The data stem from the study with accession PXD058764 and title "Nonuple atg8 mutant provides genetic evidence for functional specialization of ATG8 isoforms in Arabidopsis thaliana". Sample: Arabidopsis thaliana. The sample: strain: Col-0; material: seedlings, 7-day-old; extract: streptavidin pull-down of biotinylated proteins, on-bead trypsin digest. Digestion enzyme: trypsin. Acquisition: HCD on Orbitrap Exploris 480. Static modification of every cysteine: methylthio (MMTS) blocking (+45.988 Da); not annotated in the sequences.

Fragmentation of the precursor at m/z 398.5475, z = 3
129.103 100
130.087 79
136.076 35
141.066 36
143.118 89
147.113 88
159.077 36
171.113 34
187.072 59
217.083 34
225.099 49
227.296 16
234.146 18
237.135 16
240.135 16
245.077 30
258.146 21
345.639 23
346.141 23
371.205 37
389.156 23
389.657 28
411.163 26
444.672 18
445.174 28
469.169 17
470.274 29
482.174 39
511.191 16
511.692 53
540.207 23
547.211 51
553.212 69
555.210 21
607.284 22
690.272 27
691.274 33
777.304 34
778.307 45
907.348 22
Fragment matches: 147.113 is y1 +K, 234.146 is y2 +S, 371.205 is y3 +H, 470.274 is y4 +V, 159.077 is b2 +AS, 411.163 is b4 +HD, 129.103 is y1-H2O, 130.087 is y1-NH3, 141.066 is b2-H2O, 607.284 is b6-H2O
Leading candidate: ASHDITVVHSK
Reliability: about even
Close rivals: ASHDLTVVHSK (about even)
Mass alone cannot separate the I and L versions.
Precursor neutral mass: 1192.621 Da